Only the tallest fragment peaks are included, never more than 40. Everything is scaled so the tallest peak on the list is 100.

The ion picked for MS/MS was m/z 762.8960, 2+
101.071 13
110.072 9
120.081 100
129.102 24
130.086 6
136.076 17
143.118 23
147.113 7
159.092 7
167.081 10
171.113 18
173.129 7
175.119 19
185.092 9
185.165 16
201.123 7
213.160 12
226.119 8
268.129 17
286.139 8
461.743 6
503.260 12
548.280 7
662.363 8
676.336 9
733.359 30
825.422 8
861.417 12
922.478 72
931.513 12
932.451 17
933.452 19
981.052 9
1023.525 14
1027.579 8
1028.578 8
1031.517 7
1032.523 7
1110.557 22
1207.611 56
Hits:
#1 GLFPSTPYSTWLR	0.99
Intensity explained: 68%
Bonds covered: 8 of 12
Measured neutral mass: 1523.777 Da
Order not shown by the fragments: G1-L2, S9-L12
Matched peaks:
120.081: F immonium
136.076: Y immonium
143.118: a2
159.092: W immonium
167.081: internal PS-H2O
171.113: b2
175.119: y1
185.092: internal PS
268.129: internal PST-H2O
286.139: internal PST
461.743: y7++
503.260: y8-H2O++
662.363: y5
825.422: y6
922.478: y7
932.451: b9-H2O
933.452: b9-H2O isotope
1023.525: y8
1110.557: y9
1207.611: y10
Probable second peptide in the scan: VLSSLQTIQGLLVAQGGASSQAR [z=3] - b2 213.160, y5 548.280, y7 676.336, y8 733.359, y9 861.417, b10 1027.579, y11 1031.517

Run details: The digestion used trypsin. Measured on Q Exactive HF-X.